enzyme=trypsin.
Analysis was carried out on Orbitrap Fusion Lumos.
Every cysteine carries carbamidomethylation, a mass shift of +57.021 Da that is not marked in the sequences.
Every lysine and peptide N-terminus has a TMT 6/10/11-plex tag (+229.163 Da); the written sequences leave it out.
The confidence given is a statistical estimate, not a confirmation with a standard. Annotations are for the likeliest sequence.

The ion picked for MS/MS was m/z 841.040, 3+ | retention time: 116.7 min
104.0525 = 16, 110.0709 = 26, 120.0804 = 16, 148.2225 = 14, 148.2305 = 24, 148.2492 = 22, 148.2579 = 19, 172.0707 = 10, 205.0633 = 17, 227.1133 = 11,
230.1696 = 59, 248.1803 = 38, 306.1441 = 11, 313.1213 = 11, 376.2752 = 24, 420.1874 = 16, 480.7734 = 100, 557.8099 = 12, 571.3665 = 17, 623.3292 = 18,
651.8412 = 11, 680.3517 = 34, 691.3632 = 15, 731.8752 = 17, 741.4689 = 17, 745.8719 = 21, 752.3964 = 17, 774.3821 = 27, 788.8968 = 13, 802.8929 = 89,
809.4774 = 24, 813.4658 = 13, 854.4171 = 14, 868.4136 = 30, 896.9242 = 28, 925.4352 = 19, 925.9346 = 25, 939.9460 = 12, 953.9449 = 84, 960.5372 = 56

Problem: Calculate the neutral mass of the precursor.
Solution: Using (m/z − 1.00728) × 3, the mass is 2520.098 Da.

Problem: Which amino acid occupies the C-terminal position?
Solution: F = phenylalanine.

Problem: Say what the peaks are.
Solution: 313.1213 [y(2)+ +M[+15.9949]F], 960.5372 [b(4)+], 480.7734 [b(4)++], 557.8099 [b(6)++ +PG], 623.3292 [b(7)++ +M], 651.8412 [b(8)++ +G], 680.3517 [b(9)++ +G], 745.8719 [b(10)++ +M], 774.3821 [b(11)++ +G], 802.8929 [b(12)++ +G], 868.4136 [b(13)++ +M], 896.9242 [b(14)++ +G], 925.4352 [b(15)++ +G], 953.9449 [b(16)++ +G], 306.1441 [y(3)-CH4SO+], 420.1874 [y(5)-CH4SO+], 172.0707 [int GGG], 205.0633 [int GM[+15.9949]], 104.0525 [M immonium], 120.0804 [F immonium], 230.1696 [tag ion], 925.9346 [b(15)++ 13C]

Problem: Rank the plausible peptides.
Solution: EEKDPGMGGMGGMGGGMGGGM[+15.9949]F
How sure: fairly confident, 90%
Alternative assignments: EEKDPGMGGMGGMGGGM[+15.9949]GGGMF [doubtful, 5%]
Same sequence; the site is what is uncertain.

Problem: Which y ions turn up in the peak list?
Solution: y2.

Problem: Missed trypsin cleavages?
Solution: Missed sites: 1, after K3.

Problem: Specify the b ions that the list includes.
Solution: b4, b6, b7, b8, b9, b10, b11, b12, b13, b14, b15 and b16.